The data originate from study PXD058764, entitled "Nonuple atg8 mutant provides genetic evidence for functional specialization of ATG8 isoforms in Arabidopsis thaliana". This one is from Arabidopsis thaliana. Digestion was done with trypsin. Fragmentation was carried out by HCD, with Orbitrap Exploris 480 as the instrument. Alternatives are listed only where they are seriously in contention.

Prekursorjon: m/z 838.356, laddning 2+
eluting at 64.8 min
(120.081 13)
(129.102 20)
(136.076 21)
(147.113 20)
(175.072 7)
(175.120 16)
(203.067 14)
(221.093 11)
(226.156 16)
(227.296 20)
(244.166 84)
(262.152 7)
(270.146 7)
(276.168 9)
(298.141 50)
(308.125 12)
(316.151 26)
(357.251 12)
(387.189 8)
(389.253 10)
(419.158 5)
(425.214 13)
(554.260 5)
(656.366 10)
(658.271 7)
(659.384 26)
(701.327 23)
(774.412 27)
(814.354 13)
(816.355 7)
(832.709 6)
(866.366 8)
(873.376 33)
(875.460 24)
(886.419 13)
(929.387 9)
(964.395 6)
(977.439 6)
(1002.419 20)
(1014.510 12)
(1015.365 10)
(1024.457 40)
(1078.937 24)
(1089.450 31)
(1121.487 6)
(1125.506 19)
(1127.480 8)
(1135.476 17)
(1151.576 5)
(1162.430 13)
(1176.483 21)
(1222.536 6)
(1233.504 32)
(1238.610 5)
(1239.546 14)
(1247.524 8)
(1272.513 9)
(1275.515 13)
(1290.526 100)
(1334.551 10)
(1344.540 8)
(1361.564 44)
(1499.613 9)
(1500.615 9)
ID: YGSENTC[+45.9877]TN[+0.9840]GNVLTR
P(correct): 0.99
Elemental formula: C66H106N20O27S2 | Theoretical neutral mass: 1674.6978 Da | Bond coverage: 11 of 14 | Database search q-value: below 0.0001 | Protein match: SH3 domain-containing protein 2 (SH3P2, Q8VWF1) | Location: 92-106 | Species: Arabidopsis thaliana | Measured neutral mass: 1674.697 Da | Order not fixed by the main ion series: Y1-G2, G10-V12
Fragment annotation: 1024.457 is y(9)+; 774.412 is y(7)+; 659.384 is y(6)+; 875.460 is y(8)+; 136.076 is Imm-Y; 1125.506 is y(10)+; 175.120 is y(1)+; 1239.546 is y(11)+; 308.125 is b(3)+; 221.093 is b(2)+; 389.253 is y(3)+; 276.168 is y(2)+; 419.158 is b(4)-H2O+